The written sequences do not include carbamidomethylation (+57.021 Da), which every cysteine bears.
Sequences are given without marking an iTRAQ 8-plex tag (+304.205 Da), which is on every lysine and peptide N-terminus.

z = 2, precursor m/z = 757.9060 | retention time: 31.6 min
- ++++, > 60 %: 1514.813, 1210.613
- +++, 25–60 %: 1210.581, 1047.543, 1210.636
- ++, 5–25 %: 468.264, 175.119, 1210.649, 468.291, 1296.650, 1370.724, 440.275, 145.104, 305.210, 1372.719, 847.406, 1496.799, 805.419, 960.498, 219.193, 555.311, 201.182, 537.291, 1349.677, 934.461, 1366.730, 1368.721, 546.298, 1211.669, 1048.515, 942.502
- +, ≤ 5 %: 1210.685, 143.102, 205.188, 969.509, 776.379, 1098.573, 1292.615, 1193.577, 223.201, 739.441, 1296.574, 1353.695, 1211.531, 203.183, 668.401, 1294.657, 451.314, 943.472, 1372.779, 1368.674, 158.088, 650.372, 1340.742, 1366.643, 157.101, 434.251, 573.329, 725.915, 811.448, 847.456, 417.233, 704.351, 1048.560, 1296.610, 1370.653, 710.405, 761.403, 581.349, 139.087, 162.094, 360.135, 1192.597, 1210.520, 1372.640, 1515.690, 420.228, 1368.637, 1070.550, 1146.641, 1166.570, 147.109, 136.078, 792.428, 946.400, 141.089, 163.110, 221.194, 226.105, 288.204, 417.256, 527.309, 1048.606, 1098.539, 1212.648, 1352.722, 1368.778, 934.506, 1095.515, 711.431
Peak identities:
y1 175.119
y3 417.256
y4 546.298
y6 776.379
y7 847.406
y8 960.498
y9 1047.543
b2 555.311
b3 668.401
b4 739.441
b6 969.509
b7 1098.573
b8 1211.669
y8-H2O 942.502
y8-NH3 943.472
b2-H2O 537.291
b3-H2O 650.372
a1 440.275
a2 527.309
parent 1514.813
imm Y 136.078
Peptide: YSLATEEIER [very high]
Mods: only the fixed ones
Monoisotopic mass: 1513.7931 Da
Cleavages seen: 8 of 9
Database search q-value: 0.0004

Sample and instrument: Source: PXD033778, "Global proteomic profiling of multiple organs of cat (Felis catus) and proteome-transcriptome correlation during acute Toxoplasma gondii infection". Derived from Felis catus. Sample conditions: time: 7 days post-infection. The peptides result from digestion with trypsin. The peptides were measured on TripleTOF 5600.